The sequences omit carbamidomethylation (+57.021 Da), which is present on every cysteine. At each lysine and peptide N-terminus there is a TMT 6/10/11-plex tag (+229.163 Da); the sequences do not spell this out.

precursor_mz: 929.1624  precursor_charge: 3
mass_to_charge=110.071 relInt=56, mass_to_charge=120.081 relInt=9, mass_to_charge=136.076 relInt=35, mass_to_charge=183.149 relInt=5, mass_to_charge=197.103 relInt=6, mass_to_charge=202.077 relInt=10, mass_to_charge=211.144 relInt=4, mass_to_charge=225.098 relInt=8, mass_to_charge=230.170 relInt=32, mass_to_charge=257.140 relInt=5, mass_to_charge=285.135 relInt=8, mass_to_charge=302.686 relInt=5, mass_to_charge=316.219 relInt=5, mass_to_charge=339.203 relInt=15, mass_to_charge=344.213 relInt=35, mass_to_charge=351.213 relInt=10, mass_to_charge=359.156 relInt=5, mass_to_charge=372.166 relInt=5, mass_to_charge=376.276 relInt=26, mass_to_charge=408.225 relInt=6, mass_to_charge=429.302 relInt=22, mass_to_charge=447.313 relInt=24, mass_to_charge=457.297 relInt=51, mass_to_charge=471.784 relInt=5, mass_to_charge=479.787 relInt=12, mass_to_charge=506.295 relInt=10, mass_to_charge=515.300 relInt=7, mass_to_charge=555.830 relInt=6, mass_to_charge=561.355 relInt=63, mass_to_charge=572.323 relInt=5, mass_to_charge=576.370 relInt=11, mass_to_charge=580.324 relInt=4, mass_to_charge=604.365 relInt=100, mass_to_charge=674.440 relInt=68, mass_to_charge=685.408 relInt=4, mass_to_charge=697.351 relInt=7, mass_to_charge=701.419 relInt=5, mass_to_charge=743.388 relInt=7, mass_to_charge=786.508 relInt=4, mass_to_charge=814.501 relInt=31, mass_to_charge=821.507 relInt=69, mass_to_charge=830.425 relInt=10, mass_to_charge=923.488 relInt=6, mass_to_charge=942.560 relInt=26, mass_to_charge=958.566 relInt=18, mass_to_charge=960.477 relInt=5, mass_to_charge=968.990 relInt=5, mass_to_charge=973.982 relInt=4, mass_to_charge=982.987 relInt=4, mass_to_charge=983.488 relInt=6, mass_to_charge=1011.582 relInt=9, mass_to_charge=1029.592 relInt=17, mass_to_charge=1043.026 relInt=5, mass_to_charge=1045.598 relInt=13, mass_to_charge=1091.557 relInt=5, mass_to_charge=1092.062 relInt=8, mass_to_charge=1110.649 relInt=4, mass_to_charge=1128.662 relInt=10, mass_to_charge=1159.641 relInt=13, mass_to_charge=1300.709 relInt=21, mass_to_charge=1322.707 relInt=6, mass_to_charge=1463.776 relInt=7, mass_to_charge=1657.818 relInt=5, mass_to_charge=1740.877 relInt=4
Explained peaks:
m/z 376.28: y_1 +K
m/z 447.31: y_2 +A
m/z 561.36: y_3 +N
m/z 674.44: y_4 +I
m/z 821.51: y_5 +F
m/z 958.57: y_6 +H
m/z 479.79: y_6²⁺
m/z 1045.60: y_7 +S
m/z 1159.64: y_8 +N
m/z 580.32: y_8²⁺
m/z 1322.71: y_9 +Y
m/z 743.39: y_10²⁺ +Y
m/z 1657.82: y_12 +GD
m/z 1043.03: y_16²⁺
m/z 1091.56: y_17²⁺ +P
m/z 344.21: b_1 +N
m/z 457.30: b_2 +I
m/z 604.37: b_3 +F
m/z 701.42: b_4 +P
m/z 814.50: b_5 +L
m/z 942.56: b_6 +Q
m/z 1029.59: b_7 +S
m/z 1128.66: b_8 +V
m/z 1300.71: b_10 +GD
m/z 1463.78: b_11 +Y
m/z 1740.88: b_13 +YN
m/z 982.99: b_15²⁺ +SH
m/z 1011.58: b_7-H2O
m/z 1110.65: b_8-H2O
m/z 973.98: b_15-H2O²⁺
m/z 316.22: a_1
m/z 429.30: a_2
m/z 576.37: a_3
m/z 786.51: a_5
m/z 923.49: precursor-NH3³⁺
m/z 183.15: int. PL-CO
m/z 197.10: int. SH-CO
m/z 211.14: int. PL
m/z 225.10: int. SH
m/z 257.14: int. HF-CO
m/z 285.14: int. HF
m/z 339.20: int. PLQ
m/z 359.16: int. SVGD
m/z 372.17: int. SHF
m/z 110.07: immonium H
m/z 120.08: immonium F
m/z 136.08: immonium Y
m/z 230.17: intact tag
m/z 983.49: b_15²⁺+i
m/z 1092.06: y_17²⁺+i
Putative peptide: NIFPLQSVGDYYNSHFINAK (high, 99%)
Monoisotopic mass: 2784.4641 Da
Error: +0.5 ppm
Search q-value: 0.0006
Protein match: DUF255 domain-containing protein (EU348_03420, A0A411DIR9)
Precursor neutral mass: 2784.465 Da
Residues whose order the peaks leave open: G9-D10

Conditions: This one is from Chryseobacterium sp. P567. Conditions of this sample: strain: WX1; material: cells; time: 24 h; medium: doxycycline degradation medium. The digestion used trypsin. Fragment spectra were generated by HCD and measured on Orbitrap Exploris 480.